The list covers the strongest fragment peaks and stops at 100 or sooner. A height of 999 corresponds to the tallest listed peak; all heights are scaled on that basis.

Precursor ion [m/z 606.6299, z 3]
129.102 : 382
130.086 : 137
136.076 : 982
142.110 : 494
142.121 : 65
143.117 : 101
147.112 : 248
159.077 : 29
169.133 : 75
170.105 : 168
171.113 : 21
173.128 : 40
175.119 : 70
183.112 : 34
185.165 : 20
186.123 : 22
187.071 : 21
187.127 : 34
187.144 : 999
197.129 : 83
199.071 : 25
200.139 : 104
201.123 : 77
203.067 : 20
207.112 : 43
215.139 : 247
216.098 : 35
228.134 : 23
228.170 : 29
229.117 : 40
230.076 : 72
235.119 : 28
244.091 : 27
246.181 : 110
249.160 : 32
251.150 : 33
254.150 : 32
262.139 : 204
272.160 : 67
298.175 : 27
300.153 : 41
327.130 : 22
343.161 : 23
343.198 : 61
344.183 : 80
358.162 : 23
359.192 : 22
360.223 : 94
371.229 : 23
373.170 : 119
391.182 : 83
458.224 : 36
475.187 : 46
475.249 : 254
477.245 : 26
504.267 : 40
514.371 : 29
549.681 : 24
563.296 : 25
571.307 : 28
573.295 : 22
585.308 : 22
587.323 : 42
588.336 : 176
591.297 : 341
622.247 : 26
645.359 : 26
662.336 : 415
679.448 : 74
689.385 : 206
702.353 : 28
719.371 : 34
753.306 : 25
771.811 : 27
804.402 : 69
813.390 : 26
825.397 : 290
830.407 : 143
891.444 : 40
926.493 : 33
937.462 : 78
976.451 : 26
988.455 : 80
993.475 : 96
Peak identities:
mz,ion
147.11,y1 +K
262.14,y2 +D
391.18,y3 +E
504.27,y4 +L
591.30,y5 +S
662.34,y6 +A
825.40,y7 +Y
988.46,y8 +Y
228.17,b2 +VK
587.32,b5 +LDM
702.35,b6 +D
830.41,b7 +Q
993.48,b8 +Y
129.10,y1-H2O
130.09,y1-NH3
373.17,y3-H2O
343.16,b6-NH3^2+
813.39,b7-NH3
976.45,b8-NH3
254.15,internal ASL-H2O
272.16,internal ASL
358.16,internal LED
475.19,internal LDMD
136.08,Y immonium
Assignment: VKLDMDQYYASLEDK
Probability: 0.90
Lower-ranked matches: none found
Modified residues: none | Elemental formula: C80H124N18O28S | Monoisotopic mass: 1816.8553 Da | Share of listed intensity explained: 45%

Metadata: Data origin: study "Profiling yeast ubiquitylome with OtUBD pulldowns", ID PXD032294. Sample origin: Saccharomyces cerevisiae. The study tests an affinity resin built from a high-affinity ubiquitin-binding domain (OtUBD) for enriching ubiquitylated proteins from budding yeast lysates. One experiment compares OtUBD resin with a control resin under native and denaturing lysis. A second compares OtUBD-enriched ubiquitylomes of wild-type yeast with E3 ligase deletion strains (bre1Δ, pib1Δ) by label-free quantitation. Recorded for this sample: material: whole cell lysate, affinity pulldown eluate; medium: YPD; time: mid-exponential phase. Protein digestion was performed with trypsin. Mass spectrometer used: Q Exactive.